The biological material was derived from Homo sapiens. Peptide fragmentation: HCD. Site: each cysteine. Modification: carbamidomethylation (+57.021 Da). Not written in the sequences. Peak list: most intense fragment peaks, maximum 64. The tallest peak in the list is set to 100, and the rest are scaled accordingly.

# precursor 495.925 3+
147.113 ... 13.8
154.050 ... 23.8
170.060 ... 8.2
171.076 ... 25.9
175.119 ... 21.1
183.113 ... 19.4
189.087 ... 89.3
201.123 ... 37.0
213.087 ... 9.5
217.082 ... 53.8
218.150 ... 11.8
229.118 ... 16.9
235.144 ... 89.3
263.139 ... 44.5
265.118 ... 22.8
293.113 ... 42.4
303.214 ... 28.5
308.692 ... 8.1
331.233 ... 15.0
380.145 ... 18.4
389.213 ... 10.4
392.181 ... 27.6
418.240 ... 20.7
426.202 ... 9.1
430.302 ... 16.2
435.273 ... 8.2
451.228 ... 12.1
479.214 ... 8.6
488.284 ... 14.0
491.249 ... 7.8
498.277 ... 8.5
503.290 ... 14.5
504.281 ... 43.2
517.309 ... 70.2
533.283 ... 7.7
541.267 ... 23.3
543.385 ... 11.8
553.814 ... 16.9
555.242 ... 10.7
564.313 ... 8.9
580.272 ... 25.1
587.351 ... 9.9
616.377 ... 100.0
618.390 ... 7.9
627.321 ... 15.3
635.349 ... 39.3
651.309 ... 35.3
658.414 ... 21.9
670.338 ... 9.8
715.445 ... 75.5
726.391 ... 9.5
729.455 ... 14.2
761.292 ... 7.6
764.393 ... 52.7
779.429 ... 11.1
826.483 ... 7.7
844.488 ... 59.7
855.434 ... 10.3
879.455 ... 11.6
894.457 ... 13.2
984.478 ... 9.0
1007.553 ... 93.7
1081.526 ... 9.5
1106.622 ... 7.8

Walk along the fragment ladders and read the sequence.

With m/z 495.925 and charge 3+, the precursor has a neutral mass of 1484.753 Da.

y ladder, read from the C-terminal end, beginning with water plus a proton (19.018):
y1 147.113: +128.095 = K
y2 303.214: +156.101 = R
y3 418.240: +115.026 = D
y4 517.309: +99.069 = V
y5 616.377: +99.068 = V
y6 715.445: +99.068 = V
y7 844.488: +129.043 = E
y8 1007.553: +163.065 = Y
y9 1106.622: +99.069 = V
Remainder from the last y ion to MH+: 379.14 = a gap, not read here

b series, N-terminal end first, starting from the mass of a proton (1.007):
b2 217.082: +216.075 = a gap that could be D + T, or E + S
b3 380.145: +163.063 = Y
b4 479.214: +99.069 = V

These singly charged ions give only part of the sequence: (216.075 Da)YVYEVVVDRK.

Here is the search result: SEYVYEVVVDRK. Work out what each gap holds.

216.075 Da is SE, whose residues add up to 216.075.
Peptide mass: 1484.751 Da (calculated).

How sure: 0.99
Peak assignments:
147.113  y1
189.087  a2
201.123  internal-EV-CO
217.082  b2
229.118  internal-EV
235.144  internal-YV-CO
263.139  internal-YV
265.118  internal-EY-CO
293.113  internal-EY
303.214  y2
308.692  y5++
380.145  b3
392.181  internal-EYV
418.240  y3
426.202  internal-YVY
479.214  b4
491.249  internal-VYEV
504.281  y8++
517.309  y4
553.814  y9++
555.242  internal-EYVY
616.377  y5
635.349  y10++
715.445  y6
826.483  y7-H2O
844.488  y7
1007.553  y8
1106.622  y9